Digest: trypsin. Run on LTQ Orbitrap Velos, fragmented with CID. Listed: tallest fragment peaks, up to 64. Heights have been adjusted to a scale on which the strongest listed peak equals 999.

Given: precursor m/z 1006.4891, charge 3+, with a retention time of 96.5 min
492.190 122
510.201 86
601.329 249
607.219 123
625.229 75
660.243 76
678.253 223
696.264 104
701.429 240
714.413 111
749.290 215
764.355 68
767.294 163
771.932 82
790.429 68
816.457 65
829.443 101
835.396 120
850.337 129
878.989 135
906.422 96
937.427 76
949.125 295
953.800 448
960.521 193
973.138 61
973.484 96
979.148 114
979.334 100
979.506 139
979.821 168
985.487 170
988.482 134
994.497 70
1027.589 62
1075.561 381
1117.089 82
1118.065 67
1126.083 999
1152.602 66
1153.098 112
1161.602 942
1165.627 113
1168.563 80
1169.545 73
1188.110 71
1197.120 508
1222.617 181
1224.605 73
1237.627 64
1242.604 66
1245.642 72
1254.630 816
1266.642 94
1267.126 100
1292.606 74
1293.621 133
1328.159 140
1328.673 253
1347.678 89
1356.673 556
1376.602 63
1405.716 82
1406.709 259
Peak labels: y6 = 701.429 | y7 +D = 816.457 | y14^2 = 771.932 | y15^2 +D = 829.443 | y16^2 +V = 878.989 | y17^2 +Y = 960.521 | y19^2 +ET = 1075.561 | y20^2 +T = 1126.083 | y21^2 +A = 1161.602 | y22^2 +A = 1197.120 | y23^2 +D = 1254.630 | y24^2 +F = 1328.159 | y25^2 +G = 1356.673 | y26^3 +M[+15.9949] = 953.800 | b5 = 510.201 | b6 +D = 625.229 | b7 +A = 696.264 | b8 +A = 767.294 | y20-H2O^2 = 1117.089 | y21-H2O^2 = 1152.602 | y21-NH3^2 = 1153.098 | y22-H2O^2 = 1188.110 | y23-H2O^2 = 1245.642 | y25-H2O^2 = 1347.678 | b5-H2O = 492.190 | b6-H2O = 607.219 | b7-H2O = 678.253 | b8-H2O = 749.290 | b9-H2O = 850.337
Assignment: GTM[+15.9949]GFDAATETYVDMIQAGIIDPTKVTR
Confidence in the match: strong
PTMs: oxidation on M3
Chemical formula: C130H209N33O45S2
Explained intensity: 64%
Measured neutral mass: 3016.445 Da
Order taken from the database: G1-T2, E10-T11, M15-I21, P23-R28